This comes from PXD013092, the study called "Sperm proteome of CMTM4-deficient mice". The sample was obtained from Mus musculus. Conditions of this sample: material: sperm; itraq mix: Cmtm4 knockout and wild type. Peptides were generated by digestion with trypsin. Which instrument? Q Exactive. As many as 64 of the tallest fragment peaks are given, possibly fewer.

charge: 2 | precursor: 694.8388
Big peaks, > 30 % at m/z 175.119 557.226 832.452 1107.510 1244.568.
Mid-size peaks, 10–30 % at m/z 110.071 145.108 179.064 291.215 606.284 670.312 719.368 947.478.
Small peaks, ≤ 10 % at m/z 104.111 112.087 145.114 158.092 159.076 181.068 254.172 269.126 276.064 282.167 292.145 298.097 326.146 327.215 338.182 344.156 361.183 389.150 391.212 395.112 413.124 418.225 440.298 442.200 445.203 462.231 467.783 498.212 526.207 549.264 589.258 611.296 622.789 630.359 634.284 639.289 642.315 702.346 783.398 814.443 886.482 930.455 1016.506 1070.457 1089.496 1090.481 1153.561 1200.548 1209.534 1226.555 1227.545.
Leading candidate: (+144.10)-HC(+57.02)DLLGSTGER
Certainty: 99%
PTMs: an iTRAQ 4-plex tag on the N-terminus and carbamidomethylation on C2 | Molecular formula: C53[13C]3H93N18[15N]O20S | Precursor error: -0.4 ppm | Explained intensity: 58% | Backbone bonds with an ion: 9 of 10 | Species: Mus musculus | Neutral mass: 1387.663 Da
Annotation: y1 = 175.119, y3 = 361.183, y4 = 462.231, y5 = 549.264, y6 = 606.284, y7 = 719.368, y8 = 832.452, y9 = 947.478, y10 = 1107.510, b1 = 282.167, b2 = 442.200, b3 = 557.226, b4 = 670.312, b5 = 783.398, y1-17 = 158.092, y3-17 = 344.156, y4-17 = 445.203, y6-17 = 589.258, y7-17 = 702.346, y8-18 = 814.443, y9-17 = 930.455, y10-18 = 1089.496, y10-17 = 1090.481, a1 = 254.172, a4 = 642.315, internal TG = 159.076, internal C(+57.02)D = 276.064, internal C(+57.02)DL = 389.150, Imm-H = 110.071, Imm-R-17 = 112.087, tag ion = 145.108